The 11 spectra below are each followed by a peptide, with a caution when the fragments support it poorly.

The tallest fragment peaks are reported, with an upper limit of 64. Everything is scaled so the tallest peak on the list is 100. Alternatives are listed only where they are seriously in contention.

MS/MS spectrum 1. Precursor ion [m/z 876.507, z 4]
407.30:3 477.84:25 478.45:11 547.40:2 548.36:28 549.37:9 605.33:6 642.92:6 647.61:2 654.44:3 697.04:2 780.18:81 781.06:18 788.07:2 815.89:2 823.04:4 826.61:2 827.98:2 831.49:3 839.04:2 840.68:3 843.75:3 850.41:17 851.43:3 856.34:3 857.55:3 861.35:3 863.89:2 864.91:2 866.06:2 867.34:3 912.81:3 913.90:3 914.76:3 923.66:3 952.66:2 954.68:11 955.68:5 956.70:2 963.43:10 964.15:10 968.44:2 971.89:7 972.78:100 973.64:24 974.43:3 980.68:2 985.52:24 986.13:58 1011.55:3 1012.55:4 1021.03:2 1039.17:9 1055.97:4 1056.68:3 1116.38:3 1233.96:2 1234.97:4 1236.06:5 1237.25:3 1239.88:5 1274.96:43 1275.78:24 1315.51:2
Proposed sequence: [+304.2071]-K[+304.2071]PASDEAPPGAGASVPPPLEAPPLVPK[+304.2071] with an M+1 precursor
Conf.: 90%
Other candidates: none
Formula: C142[13C]21H264N32[15N]6O45; Organism: Homo sapiens; Precursor neutral mass: 3501.999 Da (M+1 peak); Residues whose order the peaks leave open: K1-P16, P17-A21, P23-L24, P26-K27
Matched peaks: {"548.36": "y2", "647.61": "y3", "857.55": "y5", "954.68": "y6", "477.84": "y6++", "1021.03": "b16++", "1274.96": "b21++", "780.18": "b10++ or y12++", "963.43": "b15-H2O++ or y17-H2O++", "972.78": "y17++ or b15++", "549.37": "y2 M+1", "955.68": "y6 M+1"}

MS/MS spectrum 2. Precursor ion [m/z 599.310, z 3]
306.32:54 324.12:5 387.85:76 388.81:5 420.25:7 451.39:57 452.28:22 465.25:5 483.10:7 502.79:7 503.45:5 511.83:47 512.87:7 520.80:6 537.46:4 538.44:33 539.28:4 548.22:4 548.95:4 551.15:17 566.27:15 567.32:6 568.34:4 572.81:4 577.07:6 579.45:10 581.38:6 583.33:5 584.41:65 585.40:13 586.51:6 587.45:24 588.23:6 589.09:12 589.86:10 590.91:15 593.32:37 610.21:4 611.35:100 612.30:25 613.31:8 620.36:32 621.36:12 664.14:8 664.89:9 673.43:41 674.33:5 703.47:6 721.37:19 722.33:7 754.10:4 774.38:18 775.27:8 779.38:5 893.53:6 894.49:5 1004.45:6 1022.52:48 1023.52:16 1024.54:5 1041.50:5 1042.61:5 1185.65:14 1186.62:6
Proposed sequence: [+304.2071]-DSLTN[+0.9840]GEYC[+57.0215]K[+304.2071]
Conf.: 95%
Other candidates: none
Formula: C64[13C]14H124N14[15N]4O27S; Organism: Homo sapiens; Precursor neutral mass: 1794.908 Da; Residues whose order the peaks leave open: S2-L3, N5-G6
Matched peaks: {"451.39": "y1", "611.35": "y2", "306.32": "y2++", "774.38": "y3", "387.85": "y3++", "538.44": "y6++", "589.09": "y7++", "420.25": "b1", "620.36": "b3", "721.37": "b4", "893.53": "b6", "1022.52": "b7", "511.83": "b7++", "1185.65": "b8", "673.43": "b9++", "703.47": "b4-H2O", "1004.45": "b7-H2O", "502.79": "b7-H2O++", "584.41": "b8-H2O++", "452.28": "y1 M+1", "612.30": "y2 M+1", "621.36": "b3 M+1", "722.33": "b4 M+1", "775.27": "y3 M+1", "1023.52": "b7 M+1", "1186.62": "b8 M+1"}

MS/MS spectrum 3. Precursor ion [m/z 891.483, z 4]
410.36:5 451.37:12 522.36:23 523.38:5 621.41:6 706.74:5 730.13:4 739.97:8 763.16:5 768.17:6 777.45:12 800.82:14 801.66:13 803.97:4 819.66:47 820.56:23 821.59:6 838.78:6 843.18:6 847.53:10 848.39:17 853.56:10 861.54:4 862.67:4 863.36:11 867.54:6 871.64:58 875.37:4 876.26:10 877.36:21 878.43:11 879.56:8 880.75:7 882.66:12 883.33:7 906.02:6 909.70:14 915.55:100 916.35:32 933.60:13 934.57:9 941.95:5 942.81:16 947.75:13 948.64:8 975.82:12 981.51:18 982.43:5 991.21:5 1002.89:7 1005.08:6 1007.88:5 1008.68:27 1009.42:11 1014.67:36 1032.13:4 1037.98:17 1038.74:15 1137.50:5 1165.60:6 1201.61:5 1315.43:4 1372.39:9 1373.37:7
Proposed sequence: [+304.2071]-IIYASGLDSHYQTEPHVLAGTANPTVAK[+304.2071] with an M+1 precursor
Conf.: 65%
Other candidates: [+304.2071]-IIYASGLDSHYQTEPHVLAGTAN[+0.9840]PTVAK[+304.2071] (prob. 10%); [+304.2071]-IIYASGLDSHYQ[+0.9840]TEPHVLAGTANPTVAK[+304.2071] (prob. 5%)
Organism: Homo sapiens; Precursor neutral mass: 3561.903 Da (M+1 peak)
Matched peaks under the best match: {"451.37": "y1", "522.36": "y2", "621.41": "y3", "819.66": "y5", "410.36": "y5++", "933.60": "y6", "777.45": "b18+++", "800.82": "b19+++", "853.56": "b21+++", "1315.43": "b22++", "1372.39": "b23++", "915.55": "b23+++", "947.75": "b24+++", "1014.67": "b26+++", "1037.98": "b27+++", "847.53": "y21+++ or b21-H2O+++", "877.36": "b22+++ or b13++", "981.51": "b15-H2O++ or b25+++", "523.38": "y2 M+1", "820.56": "y5 M+1", "934.57": "y6 M+1"}

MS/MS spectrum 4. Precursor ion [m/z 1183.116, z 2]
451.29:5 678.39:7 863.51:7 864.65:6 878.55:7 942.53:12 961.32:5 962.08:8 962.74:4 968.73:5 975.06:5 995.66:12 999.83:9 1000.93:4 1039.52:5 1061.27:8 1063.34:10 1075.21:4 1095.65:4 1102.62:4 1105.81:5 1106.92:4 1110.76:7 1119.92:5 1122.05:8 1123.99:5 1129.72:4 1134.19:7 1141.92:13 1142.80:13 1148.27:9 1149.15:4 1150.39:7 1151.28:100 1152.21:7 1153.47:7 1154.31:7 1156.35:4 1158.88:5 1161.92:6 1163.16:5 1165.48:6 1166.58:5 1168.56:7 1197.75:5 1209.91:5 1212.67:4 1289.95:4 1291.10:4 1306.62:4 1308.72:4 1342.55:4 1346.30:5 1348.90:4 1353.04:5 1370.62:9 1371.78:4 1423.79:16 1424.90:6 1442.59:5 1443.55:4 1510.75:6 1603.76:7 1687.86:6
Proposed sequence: [+304.2071]-AFNM[+15.9949]ASPESDFGINLK[+304.2071]
Conf.: 99%
Other candidates: none
Formula: C93[13C]14H167N21[15N]4O32S; Organism: Homo sapiens; Precursor neutral mass: 2364.217 Da; Residues whose order the peaks leave open: A1-A5, F11-I13, N14-L15
Matched peaks: {"451.29": "y1", "678.39": "y3", "995.66": "y6", "1110.76": "y7", "1197.75": "y8", "1423.79": "y10", "1510.75": "y11", "942.53": "b6", "1039.52": "b7", "1168.56": "b8", "1370.62": "b10", "1687.86": "b13", "1308.72": "y9-H2O", "1371.78": "b10 M+1", "1424.90": "y10 M+1"}

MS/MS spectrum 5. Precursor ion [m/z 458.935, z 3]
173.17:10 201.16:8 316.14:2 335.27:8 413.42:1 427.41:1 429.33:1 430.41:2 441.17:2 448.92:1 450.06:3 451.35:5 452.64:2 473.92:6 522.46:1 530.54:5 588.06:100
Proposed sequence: TVDLSSHLAK[+304.2071]
Conf.: 99%
Other candidates: none
Formula: C54[13C]7H104N14[15N]2O19; Organism: Homo sapiens; Precursor neutral mass: 1373.783 Da; Residues whose order the peaks leave open: T1-V2, S6-A9
Matched peaks: {"451.35": "y1", "430.41": "y5++", "473.92": "y6++", "530.54": "y7++", "588.06": "y8++", "201.16": "b2", "316.14": "b3", "173.17": "a2"}

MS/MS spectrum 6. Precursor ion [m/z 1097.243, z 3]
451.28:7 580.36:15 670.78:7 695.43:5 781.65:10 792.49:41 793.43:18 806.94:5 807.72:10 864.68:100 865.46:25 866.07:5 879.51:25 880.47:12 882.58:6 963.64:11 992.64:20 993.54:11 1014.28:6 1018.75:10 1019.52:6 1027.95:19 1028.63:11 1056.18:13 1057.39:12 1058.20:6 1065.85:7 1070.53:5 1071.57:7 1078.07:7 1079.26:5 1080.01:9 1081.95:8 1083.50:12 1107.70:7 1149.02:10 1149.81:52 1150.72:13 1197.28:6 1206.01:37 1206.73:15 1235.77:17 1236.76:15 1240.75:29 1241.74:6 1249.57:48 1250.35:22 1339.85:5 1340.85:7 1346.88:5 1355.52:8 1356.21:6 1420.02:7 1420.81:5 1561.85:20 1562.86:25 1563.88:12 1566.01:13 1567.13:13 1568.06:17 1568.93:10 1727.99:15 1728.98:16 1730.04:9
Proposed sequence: [+304.2071]-LK[+304.2071]ETC[+57.0215]VSGEDPTQ[+0.9840]GADLSPDEK[+304.2071]
Conf.: 50%
Other candidates: [+304.2071]-LK[+304.2071]ETC[+57.0215]VSGEDPTQGADLSPDEK[+304.2071] with an M+1 precursor (prob. 40%)
The 1 Da shift has two readings: isotope or deamidation.
Organism: Homo sapiens; Precursor neutral mass: 3288.707 Da
Matched peaks under the best match: {"451.28": "y1", "580.36": "y2", "695.43": "y3", "792.49": "y4", "879.51": "y5", "992.64": "y6", "1107.70": "y7", "1235.77": "y9", "1562.86": "y12", "1240.75": "b5", "1339.85": "b6", "806.94": "b9++", "1727.99": "b10", "864.68": "b10++", "963.64": "b12++", "1027.95": "b13++", "1149.81": "b16++", "1206.01": "b17++", "1249.57": "b18++", "1197.28": "b17-H2O++", "793.43": "y4 M+1", "880.47": "y5 M+1", "993.54": "y6 M+1", "1236.76": "y9 M+1", "1241.74": "b5 M+1", "1563.88": "y12 M+1", "1728.98": "b10 M+1"}

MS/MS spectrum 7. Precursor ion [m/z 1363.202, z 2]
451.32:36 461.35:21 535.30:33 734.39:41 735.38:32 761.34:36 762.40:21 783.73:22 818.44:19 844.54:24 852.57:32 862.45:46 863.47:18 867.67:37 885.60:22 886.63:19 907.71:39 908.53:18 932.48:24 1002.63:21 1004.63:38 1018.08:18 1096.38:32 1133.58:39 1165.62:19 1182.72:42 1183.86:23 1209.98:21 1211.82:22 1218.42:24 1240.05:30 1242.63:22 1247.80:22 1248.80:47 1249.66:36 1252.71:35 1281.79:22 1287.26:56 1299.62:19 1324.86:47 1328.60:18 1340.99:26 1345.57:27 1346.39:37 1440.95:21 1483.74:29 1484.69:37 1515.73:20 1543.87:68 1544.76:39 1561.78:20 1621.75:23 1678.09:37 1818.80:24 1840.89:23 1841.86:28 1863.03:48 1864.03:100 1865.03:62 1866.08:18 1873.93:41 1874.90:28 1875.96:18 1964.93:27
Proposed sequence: [+304.2071]-TEPETPGPSC[+57.0215]LSQ[+0.9840]EGQTAVK[+304.2071]
Conf.: 70%
Other candidates: none
Precursor neutral mass: 2724.389 Da
Matched peaks: {"451.32": "y1", "907.71": "y6", "1165.62": "y8", "1252.71": "y9", "1864.03": "y15", "932.48": "y15++", "1964.93": "y16", "1096.38": "y18++", "535.30": "b2", "761.34": "b4", "862.45": "b5", "1818.80": "b14", "844.54": "b5-H2O", "762.40": "b4 M+1", "863.47": "b5 M+1", "908.53": "y6 M+1", "1865.03": "y15 M+1"}

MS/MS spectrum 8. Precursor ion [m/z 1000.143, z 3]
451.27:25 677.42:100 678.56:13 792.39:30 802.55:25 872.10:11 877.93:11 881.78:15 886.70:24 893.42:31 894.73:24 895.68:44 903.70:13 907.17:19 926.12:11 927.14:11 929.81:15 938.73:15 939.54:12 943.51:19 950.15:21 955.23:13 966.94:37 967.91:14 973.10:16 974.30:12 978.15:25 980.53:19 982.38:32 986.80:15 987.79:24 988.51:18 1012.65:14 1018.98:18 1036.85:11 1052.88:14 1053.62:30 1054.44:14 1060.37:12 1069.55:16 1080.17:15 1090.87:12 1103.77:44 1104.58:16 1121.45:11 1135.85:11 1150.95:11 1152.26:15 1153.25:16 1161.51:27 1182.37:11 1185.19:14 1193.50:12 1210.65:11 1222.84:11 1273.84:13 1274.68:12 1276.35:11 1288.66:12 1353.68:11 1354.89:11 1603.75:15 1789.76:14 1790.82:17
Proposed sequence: [+304.2071]-EN[+0.9840]DWGFSNFMAWSEVTDPEK[+304.2071]
Conf.: 70%
Other candidates: [+304.2071]-ENDWGFSNFMAWSEVTDPEK[+304.2071] with an M+1 precursor (prob. 15%); [+304.2071]-ENDWGFSN[+0.9840]FMAWSEVTDPEK[+304.2071] (prob. 5%)
Organism: Homo sapiens; Precursor neutral mass: 2997.407 Da
Matched peaks under the best match: {"451.27": "y1", "677.42": "y3", "792.39": "y4", "893.42": "y5", "1121.45": "y7", "973.10": "y14++", "895.68": "b12++", "1053.62": "b15++", "1103.77": "b16++", "1161.51": "b17++", "678.56": "y3 M+1"}

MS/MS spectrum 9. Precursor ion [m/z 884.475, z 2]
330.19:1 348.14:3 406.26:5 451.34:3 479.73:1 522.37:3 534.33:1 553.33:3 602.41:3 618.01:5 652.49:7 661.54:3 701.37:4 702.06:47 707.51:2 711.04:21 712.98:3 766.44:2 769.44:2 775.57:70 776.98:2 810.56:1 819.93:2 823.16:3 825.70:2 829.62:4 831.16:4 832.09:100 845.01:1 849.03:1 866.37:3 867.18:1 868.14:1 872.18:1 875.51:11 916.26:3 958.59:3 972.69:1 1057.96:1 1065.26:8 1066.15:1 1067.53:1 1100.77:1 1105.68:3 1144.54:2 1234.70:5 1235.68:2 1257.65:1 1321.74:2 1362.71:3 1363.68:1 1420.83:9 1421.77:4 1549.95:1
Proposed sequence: [+304.2071]-TPVVQEFESVELS
Conf.: 90%
Other candidates: none
Formula: C73[13C]7H127N15[15N]2O27; Organism: Homo sapiens; Precursor neutral mass: 1766.935 Da; Residues whose order the peaks leave open: P2-V3, E11-S13
Matched peaks: {"348.14": "y3", "534.33": "y5", "1362.71": "y12", "406.26": "b1", "602.41": "b3", "701.37": "b4", "829.62": "b5", "958.59": "b6", "1105.68": "b7", "1234.70": "b8", "1321.74": "b9", "1420.83": "b10", "711.04": "b10++", "875.51": "precursor-H2O++", "1235.68": "b8 M+1", "1363.68": "y12 M+1", "1421.77": "b10 M+1"}

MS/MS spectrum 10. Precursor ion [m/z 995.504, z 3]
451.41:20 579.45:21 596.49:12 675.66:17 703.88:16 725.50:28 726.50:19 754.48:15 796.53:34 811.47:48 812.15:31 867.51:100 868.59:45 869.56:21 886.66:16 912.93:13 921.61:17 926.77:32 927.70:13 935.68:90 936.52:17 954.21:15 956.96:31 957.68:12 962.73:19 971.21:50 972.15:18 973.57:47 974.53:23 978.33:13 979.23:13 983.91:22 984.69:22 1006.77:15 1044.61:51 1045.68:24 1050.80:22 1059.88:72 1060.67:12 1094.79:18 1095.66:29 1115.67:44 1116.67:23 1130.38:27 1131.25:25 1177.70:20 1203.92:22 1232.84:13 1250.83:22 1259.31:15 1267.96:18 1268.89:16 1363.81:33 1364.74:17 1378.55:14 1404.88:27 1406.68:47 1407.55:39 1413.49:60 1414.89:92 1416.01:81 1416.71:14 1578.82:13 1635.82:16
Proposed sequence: [+304.2071]-YQEAAPNVAN[+0.9840]NTGPHAASC[+57.0215]FGAK[+304.2071]
Conf.: 90%
Other candidates: [+304.2071]-YQEAAPNVANN[+0.9840]TGPHAASC[+57.0215]FGAK[+304.2071] (prob. 5%)
Localization is not certain.
Formula: C117[13C]14H200N32[15N]4O41S; Organism: Homo sapiens; Precursor neutral mass: 2983.490 Da; Residues whose order the peaks leave open: P6-N7, A9-N10, P14-H15, G21-A22
Matched peaks under the best match: {"451.41": "y1", "579.45": "y3", "726.50": "y4", "886.66": "y5", "973.57": "y6", "1044.61": "y7", "1115.67": "y8", "675.66": "y10++", "1406.68": "y11", "703.88": "y11++", "754.48": "y12++", "811.47": "y13++", "954.21": "y16++", "1059.88": "y18++", "1259.31": "y22++", "596.49": "b2", "725.50": "b3", "796.53": "b4", "867.51": "b5", "1177.70": "b8", "1363.81": "b10", "1578.82": "b12", "1635.82": "b13", "935.68": "b15++", "971.21": "b16++", "1006.77": "b17++", "1130.38": "b19++", "1203.92": "b20++", "1267.96": "b22++", "868.59": "b5 M+1", "974.53": "y6 M+1", "1045.68": "y7 M+1", "1116.67": "y8 M+1", "1364.74": "b10 M+1", "1407.55": "y11 M+1"}

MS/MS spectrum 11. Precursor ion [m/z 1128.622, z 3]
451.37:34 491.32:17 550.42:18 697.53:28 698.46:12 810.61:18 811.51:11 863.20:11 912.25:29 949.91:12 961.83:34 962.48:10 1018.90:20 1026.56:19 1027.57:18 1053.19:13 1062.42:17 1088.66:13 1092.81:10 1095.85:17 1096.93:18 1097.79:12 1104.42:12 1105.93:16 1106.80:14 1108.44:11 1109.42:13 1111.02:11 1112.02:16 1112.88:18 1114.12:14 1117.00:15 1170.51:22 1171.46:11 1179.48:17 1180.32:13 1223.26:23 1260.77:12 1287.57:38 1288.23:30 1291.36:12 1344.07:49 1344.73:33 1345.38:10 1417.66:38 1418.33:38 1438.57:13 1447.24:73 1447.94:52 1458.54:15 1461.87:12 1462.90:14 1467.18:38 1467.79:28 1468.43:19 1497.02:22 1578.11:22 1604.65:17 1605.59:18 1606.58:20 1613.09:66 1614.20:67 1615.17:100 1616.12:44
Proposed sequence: [+304.2071]-SVPNTPLRPN[+0.9840]QQSVVNSSFSELFVK[+304.2071]
Conf.: 40%
Other candidates: [+304.2071]-SVPNTPLRPNQQ[+0.9840]SVVNSSFSELFVK[+304.2071] (prob. 15%); [+304.2071]-SVPNTPLRPNQ[+0.9840]QSVVNSSFSELFVK[+304.2071] (prob. 15%); [+304.2071]-SVPN[+0.9840]TPLRPNQQSVVNSSFSELFVK[+304.2071] (prob. 10%)
Localization is not certain.
Precursor neutral mass: 3382.844 Da
Matched peaks under the best match: {"451.37": "y1", "550.42": "y2", "697.53": "y3", "810.61": "y4", "1026.56": "y6", "1260.77": "y8", "1461.87": "y10", "1108.44": "y17++", "1291.36": "y20++", "1447.24": "y23++", "1497.02": "y24++", "491.32": "b2", "863.20": "b13++", "961.83": "b15++", "1062.42": "b17++", "1179.48": "b19++", "1223.26": "b20++", "1287.57": "b21++", "1344.07": "b22++", "1417.66": "b23++", "1467.18": "b24++", "698.46": "y3 M+1", "811.51": "y4 M+1"}

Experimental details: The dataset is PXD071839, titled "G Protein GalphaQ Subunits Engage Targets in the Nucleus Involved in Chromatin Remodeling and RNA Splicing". Material from Homo sapiens was analysed. Enzyme: trypsin. Fragmentation: CID; instrument: Orbitrap Fusion. The fragment scans are low resolution (about ±0.5 m/z).